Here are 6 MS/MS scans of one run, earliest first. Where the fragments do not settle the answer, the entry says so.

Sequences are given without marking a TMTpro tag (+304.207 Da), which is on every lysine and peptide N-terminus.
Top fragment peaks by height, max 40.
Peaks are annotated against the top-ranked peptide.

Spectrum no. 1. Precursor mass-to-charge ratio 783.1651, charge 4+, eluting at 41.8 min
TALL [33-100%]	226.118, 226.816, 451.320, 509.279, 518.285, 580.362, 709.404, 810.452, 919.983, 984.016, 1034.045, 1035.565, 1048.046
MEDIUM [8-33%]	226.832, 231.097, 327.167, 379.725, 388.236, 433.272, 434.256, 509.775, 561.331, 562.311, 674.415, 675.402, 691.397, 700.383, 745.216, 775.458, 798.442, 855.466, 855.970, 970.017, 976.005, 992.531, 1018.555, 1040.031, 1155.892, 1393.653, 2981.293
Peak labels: y1 = 451.320; y2 = 580.362; y3 = 709.404; y4 = 810.452; y6 = 1035.565; y6++ = 518.285; b1 = 433.272; b2 = 561.331; b3 = 674.415; b4 = 775.458; b6 = 1018.555; b9++ = 700.383; b11++ = 798.442; b12++ = 855.466; b13++ = 919.983; b14++ = 984.016; b15++ = 1048.046; y3-H2O = 691.397; y6-H2O++ = 509.279; y6-NH3++ = 509.775; internal PQ = 226.118; internal TE = 231.097; internal PQT = 327.167; b12++ 13C = 855.970
Suggested sequence: QQITQN[+0.9840]PQRPVNEQQPQTEEK (fair); else QQITQ[+0.9840]NPQRPVNEQQPQTEEK (speculative)

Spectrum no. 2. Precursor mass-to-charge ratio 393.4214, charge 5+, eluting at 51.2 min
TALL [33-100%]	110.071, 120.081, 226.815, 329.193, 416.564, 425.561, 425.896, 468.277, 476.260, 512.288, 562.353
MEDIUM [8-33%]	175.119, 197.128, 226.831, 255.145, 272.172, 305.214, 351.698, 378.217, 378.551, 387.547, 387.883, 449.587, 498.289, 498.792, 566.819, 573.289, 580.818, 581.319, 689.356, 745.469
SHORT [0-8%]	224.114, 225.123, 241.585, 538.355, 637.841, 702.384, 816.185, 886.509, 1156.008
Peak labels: y1 = 175.119; y2 = 272.172; y3 = 329.193; y4 = 476.260; b1 = 468.277; b3 = 702.384; b3++ = 351.698; b5 = 886.509; b6++ = 512.288; b7++ = 580.818; b7+++ = 387.547; b8++ = 637.841; b8+++ = 425.561; y2-NH3 = 255.145; imm. H = 110.071; imm. F = 120.081; cleaved tag = 305.214; b7+++ 13C = 387.883; b8+++ 13C = 425.896; b7++ 13C = 581.319
Suggested sequence: YPHLAHHNVLFGPR isolated at M+1 (firm)
PTMs: only the fixed ones; Matched intensity: 61%; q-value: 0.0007; Residues whose order the peaks leave open: P2-H3, L4-A5, V9-L10

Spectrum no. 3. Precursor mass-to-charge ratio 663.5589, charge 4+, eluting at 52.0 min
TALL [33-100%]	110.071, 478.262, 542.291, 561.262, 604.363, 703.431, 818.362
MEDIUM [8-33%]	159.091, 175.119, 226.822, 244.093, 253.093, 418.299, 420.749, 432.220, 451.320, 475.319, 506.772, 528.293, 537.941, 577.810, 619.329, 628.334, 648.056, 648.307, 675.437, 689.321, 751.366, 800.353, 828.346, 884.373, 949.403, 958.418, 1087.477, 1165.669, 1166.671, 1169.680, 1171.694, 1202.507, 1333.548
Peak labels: y1 = 175.119; y3 = 432.220; y4 = 561.262; y5 = 689.321; b1 = 418.299; b2 = 475.319; b3 = 604.363; b4 = 703.431; b5++ = 420.749; b6++ = 478.262; b7++ = 506.772; a4 = 675.437; internal GDA = 244.093; internal HD = 253.093; imm. H = 110.071; imm. W = 159.091
Suggested sequence: IGEVHDGDATMDWMVQEQER isolated at M+1 (firm)
PTMs: only the fixed ones; Matched intensity: 52%; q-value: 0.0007; Residues whose order the peaks leave open: D8-V15, Q18-E19

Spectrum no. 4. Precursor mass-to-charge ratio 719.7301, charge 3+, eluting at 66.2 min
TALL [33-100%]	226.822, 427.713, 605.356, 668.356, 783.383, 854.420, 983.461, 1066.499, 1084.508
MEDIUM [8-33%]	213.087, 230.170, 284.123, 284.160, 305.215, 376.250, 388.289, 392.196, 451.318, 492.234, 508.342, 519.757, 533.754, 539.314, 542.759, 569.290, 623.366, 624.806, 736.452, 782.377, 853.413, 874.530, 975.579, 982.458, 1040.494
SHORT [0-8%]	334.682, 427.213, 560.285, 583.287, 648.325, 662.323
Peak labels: y1 = 451.318; y2 = 508.342; b1 = 376.250; b2 = 539.314; b3 = 668.356; b4 = 783.383; b5 = 854.420; b6 = 983.461; b7 = 1084.508; y3-NH3 = 605.356; y6-NH3 = 874.530; b7-H2O = 1066.499; internal TVT[-18.0106] = 284.160; cleaved tag = 305.215
Suggested sequence: AYEDAETVT[-18.0106]GVINGK (tentative); else AYEDAET[-18.0106]VTGVINGK (speculative)

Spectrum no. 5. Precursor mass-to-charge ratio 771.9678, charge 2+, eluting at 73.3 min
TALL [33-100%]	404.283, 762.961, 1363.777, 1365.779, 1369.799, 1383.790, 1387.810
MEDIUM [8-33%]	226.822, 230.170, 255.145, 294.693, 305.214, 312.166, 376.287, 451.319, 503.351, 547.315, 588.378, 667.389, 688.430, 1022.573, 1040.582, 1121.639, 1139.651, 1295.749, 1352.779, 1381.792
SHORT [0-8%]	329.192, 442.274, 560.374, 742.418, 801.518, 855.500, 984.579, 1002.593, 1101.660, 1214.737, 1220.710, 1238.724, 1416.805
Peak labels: none made
Suggested sequence: not identified

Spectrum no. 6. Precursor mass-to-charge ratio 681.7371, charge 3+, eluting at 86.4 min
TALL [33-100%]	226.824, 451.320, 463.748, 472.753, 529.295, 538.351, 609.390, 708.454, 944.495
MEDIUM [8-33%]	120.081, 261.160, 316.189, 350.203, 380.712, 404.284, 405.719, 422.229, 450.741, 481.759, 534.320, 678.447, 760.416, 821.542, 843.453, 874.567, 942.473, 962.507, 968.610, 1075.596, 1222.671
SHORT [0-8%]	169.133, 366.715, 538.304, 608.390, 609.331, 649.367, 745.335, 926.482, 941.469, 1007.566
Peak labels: none made
Suggested sequence: no peptide assigned

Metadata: Enzyme: trypsin. Measured on Orbitrap Fusion Lumos.